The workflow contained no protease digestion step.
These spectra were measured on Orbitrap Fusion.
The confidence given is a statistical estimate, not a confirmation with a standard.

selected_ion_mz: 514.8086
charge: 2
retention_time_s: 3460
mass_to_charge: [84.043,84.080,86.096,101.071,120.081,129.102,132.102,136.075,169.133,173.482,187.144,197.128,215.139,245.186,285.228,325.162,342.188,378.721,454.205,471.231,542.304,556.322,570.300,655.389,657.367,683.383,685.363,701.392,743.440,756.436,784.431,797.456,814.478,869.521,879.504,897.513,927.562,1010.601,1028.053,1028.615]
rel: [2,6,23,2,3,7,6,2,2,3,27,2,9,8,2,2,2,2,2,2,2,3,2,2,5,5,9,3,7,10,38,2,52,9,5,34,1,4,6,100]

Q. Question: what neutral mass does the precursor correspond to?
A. 1027.603 Da, from (m/z − 1.00728) × 2.

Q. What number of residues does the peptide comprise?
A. A total of 9 residues.

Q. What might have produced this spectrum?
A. TLANREVLL
Estimated probability: 0.99

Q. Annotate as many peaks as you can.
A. 84.043 immonium E-H2O, 86.096 immonium L/I, 132.102 y1+, 187.144 a2+, 197.128 b2-H2O+, 215.139 b2+, 245.186 y2+, 342.188 internal ANR, 471.231 internal ANRE, 556.322 b5+, 657.367 a6+, 685.363 b6+, 743.440 y6+, 756.436 a7+, 784.431 b7+, 797.456 y7-NH3+, 814.478 y7+, 869.521 a8+, 879.504 b8-H2O+, 897.513 b8+, 927.562 y8+, 1028.615 p+

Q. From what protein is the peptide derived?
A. Squalene monooxygenase (SQLE, Q14534), residues 22 to 30.